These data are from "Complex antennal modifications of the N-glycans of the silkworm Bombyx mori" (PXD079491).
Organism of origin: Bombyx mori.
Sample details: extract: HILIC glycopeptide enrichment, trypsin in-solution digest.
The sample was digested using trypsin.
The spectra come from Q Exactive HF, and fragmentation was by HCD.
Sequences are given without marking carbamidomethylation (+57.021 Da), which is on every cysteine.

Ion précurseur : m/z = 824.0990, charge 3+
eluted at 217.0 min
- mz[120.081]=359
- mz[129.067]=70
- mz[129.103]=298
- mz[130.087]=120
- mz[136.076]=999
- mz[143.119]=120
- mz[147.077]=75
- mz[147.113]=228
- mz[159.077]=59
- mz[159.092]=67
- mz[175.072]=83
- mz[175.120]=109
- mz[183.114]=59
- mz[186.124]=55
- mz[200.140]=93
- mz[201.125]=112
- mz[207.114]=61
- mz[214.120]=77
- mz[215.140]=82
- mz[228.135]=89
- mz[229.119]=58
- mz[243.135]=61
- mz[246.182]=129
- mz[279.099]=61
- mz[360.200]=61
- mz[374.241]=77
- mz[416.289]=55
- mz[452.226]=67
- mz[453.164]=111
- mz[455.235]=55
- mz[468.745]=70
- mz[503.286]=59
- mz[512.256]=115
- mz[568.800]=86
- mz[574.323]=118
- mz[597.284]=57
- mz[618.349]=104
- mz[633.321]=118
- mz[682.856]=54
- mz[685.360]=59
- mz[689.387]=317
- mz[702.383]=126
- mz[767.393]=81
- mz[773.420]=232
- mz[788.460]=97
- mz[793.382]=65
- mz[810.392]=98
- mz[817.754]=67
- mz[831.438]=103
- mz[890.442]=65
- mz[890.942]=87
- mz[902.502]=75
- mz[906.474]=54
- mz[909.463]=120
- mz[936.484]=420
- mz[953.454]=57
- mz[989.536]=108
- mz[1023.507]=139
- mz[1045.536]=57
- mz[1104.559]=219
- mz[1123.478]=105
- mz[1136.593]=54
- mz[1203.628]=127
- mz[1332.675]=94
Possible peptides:
1. EELHANVLVAGEYDVTEIQGQR (90%)
Formula: C106H168N30O38; Calculated mass: 2469.2136 Da; Intensity explained: 19%; Neutral mass: 2469.275 Da; Order not fixed by the main ion series: E1-V7, V9-Y13, D14-V15, T16-Q19, G20-Q21
Labelled peaks: 136.076: Y immonium | 175.120: y1 | 360.200: y3 | 793.382: b7 | 831.438: y7 | 906.474: b8 | 1045.536: y9
Likely also present: LNHSPFNVNIEVDSNVASDAVVK [z=3] - 147.113: y1 | 228.135: b2 | 246.182: y2 | 416.289: y4 | 452.226: b4 | 618.349: y6 | 689.387: y7 | 788.460: y8 | 810.392: b7 | 902.502: y9 | 909.463: b8 | 989.536: y10 | 1023.507: b9 | 1104.559: y11 | 1136.593: b10 | 1203.628: y12 | 1332.675: y13